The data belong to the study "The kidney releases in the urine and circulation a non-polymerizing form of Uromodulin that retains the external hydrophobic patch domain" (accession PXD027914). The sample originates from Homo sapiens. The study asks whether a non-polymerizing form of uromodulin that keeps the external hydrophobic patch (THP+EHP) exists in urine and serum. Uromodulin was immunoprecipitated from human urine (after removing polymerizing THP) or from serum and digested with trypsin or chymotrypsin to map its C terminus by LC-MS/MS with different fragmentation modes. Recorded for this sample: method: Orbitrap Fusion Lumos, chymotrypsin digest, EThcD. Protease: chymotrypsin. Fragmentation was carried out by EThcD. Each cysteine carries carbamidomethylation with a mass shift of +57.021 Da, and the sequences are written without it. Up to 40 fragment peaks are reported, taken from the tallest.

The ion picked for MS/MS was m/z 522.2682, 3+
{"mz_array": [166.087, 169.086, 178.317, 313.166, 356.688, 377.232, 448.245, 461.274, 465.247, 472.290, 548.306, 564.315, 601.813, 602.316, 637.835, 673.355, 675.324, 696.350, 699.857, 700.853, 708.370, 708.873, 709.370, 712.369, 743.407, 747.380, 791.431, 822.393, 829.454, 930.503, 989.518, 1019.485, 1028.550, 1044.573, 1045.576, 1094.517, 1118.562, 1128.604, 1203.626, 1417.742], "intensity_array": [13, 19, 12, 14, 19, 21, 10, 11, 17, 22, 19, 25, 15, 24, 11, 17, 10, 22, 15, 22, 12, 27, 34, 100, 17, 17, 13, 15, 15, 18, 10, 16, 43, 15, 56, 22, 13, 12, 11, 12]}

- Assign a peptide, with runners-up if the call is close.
  GLGVQEPHPGERAAF
How sure: 0.99
Also possible: none

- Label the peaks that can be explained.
  y(1) at 166.087 | z(4) at 448.245 | c(5) at 472.290 | c(12)^2 at 637.835 | c(13)^2 at 673.355 | c(14)^2 at 708.873 | c(14)^2 M+1 at 709.370 | y(7) at 747.380 | c(10) at 989.518 | z(10) at 1094.517 | c(11) at 1118.562

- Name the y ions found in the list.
  y1 and y7.

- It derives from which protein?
  Nicotinate phosphoribosyltransferase (NAPRT, Q6XQN6), residues 258 to 272.

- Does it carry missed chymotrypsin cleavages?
  Missed cleavages: 1; C-terminal to L2.